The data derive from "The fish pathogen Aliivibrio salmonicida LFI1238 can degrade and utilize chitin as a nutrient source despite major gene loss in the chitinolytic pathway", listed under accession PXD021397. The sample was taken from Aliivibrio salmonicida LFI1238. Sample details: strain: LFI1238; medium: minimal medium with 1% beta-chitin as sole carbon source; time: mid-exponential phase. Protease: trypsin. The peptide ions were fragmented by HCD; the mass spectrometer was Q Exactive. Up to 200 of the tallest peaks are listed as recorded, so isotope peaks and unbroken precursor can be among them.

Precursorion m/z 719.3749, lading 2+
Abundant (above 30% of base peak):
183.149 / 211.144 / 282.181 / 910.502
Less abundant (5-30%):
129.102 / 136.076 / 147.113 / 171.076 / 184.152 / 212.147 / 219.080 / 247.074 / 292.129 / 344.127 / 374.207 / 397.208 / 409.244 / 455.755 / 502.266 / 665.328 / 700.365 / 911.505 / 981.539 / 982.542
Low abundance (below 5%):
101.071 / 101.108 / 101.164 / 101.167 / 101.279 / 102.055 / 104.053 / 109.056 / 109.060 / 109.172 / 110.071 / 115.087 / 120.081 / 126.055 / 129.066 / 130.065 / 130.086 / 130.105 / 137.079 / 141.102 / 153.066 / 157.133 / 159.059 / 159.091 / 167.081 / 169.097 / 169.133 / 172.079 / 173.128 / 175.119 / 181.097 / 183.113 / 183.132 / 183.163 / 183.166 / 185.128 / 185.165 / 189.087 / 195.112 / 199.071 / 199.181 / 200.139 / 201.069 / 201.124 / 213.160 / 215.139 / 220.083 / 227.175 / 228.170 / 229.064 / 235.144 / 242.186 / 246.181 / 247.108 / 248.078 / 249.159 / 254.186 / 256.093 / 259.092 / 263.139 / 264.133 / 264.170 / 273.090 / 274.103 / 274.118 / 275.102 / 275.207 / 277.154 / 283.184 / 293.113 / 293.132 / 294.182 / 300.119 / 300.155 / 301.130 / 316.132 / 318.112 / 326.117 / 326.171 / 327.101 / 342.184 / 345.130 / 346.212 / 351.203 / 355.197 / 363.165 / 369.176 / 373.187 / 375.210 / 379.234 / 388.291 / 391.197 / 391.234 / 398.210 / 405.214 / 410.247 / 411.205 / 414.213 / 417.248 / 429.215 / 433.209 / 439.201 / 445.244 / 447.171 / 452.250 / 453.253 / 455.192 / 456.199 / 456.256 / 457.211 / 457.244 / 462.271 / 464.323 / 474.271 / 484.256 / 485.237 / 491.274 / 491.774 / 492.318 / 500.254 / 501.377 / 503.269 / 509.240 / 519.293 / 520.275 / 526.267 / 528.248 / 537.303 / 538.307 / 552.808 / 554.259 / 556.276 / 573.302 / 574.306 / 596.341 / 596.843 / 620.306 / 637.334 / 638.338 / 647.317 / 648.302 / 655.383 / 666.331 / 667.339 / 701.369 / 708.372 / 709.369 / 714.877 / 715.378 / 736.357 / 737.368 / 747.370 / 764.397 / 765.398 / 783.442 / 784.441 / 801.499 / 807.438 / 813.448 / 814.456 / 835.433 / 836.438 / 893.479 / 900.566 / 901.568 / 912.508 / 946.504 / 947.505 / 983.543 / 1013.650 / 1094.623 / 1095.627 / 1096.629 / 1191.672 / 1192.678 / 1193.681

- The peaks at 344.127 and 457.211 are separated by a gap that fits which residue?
  They sit 113.084 apart, and that matches leucine or isoleucine (L/I) (residue mass 113.084).

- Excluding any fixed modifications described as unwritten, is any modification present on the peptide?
  The answer is no.

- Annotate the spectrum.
    101.07 Imm-Q
  101.11 Imm-K
  104.05 Imm-M
  129.10 y1-18
  130.09 y1-17
  130.11 y1-18 iso1
  136.08 Imm-Y
  137.08 Imm-Y iso1
  147.11 y1
  219.08 a2
  220.08 a2 iso1
  228.17 y2-18
  229.06 b2-18
  246.18 y2
  247.07 b2
  248.08 b2 iso1
  282.18 internal-PIA
  283.18 internal-PIA iso1
  316.13 a3
  326.12 b3-18
  342.18 internal-MPI
  344.13 b3
  345.13 b3 iso1
  374.21 internal-PIY
  375.21 internal-PIY iso1
  379.23 internal-PIAP
  391.20 internal-QYV
  391.23 y3-18
  405.21 internal-IYQ
  409.24 y3
  410.25 y3 iso1
  429.22 a4
  439.20 b4-18
  445.24 internal-APIY
  455.19 internal-YQY
  455.76 y7(2+)
  456.20 internal-YQY iso1
  456.26 y7(2+) iso1
  457.21 b4
  491.27 y8(2+)
  491.77 y8(2+) iso1
  492.32 internal-PIAPI
  500.25 a5
  502.27 internal-PIYQ
  503.27 internal-PIYQ iso1
  519.29 y4-18
  520.28 y4-17
  528.25 b5
  537.30 y4
  538.31 y4 iso1
  554.26 internal-YQYV
  596.34 y10(2+)
  596.84 y10(2+) iso1
  655.38 internal-PIAPIY
  665.33 internal-PIYQY
  666.33 internal-PIYQY iso1
  667.34 internal-PIYQY iso2
  700.37 y5
  701.37 y5 iso1
  764.40 internal-PIYQYV
  765.40 internal-PIYQYV iso1
  813.45 y6
  814.46 y6 iso1
  893.48 y7-17
  910.50 y7
  911.51 y7 iso1
  912.51 y7 iso2
  981.54 y8
  982.54 y8 iso1
  983.54 y8 iso2
  1094.62 y9
  1095.63 y9 iso1
  1096.63 y9 iso2
  1191.67 y10
  1192.68 y10 iso1
  1193.68 y10 iso2

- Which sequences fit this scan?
  #1 DMPIAPIYQYVK	0.99
Probably co-isolated: IKSTEEYYELVNWLLKK [z=3] - b2 242.19, y2 275.21, y3 388.29, y4 501.38, y6 801.50, y7 900.57, y8 1013.65